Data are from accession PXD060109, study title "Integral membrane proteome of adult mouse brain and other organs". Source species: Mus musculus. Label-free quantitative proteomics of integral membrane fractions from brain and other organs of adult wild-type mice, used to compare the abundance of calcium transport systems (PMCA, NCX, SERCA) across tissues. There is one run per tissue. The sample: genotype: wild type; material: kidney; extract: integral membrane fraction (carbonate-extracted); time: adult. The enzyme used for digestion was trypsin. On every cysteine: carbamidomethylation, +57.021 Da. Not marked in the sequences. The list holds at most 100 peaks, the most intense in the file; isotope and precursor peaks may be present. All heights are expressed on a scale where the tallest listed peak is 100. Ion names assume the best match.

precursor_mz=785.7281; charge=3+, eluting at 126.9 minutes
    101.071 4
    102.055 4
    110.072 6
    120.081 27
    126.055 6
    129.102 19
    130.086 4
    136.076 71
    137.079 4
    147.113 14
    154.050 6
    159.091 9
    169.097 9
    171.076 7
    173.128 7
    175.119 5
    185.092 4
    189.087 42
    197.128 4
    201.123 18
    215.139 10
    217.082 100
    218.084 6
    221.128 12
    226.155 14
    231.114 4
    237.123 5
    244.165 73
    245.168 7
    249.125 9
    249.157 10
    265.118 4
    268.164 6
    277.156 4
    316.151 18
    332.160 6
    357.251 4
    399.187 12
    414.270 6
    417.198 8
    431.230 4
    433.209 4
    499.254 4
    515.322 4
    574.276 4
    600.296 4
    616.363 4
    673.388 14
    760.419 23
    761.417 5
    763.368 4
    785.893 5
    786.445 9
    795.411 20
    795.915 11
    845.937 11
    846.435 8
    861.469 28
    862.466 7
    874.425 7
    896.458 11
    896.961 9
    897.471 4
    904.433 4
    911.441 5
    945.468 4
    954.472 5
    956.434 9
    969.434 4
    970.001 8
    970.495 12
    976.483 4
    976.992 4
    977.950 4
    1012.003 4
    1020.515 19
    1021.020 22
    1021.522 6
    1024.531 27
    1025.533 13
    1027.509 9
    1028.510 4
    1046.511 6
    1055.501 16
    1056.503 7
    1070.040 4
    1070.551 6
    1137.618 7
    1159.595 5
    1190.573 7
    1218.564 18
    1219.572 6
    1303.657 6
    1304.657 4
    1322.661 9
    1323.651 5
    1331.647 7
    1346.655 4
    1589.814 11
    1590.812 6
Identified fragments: none made
ID: not identified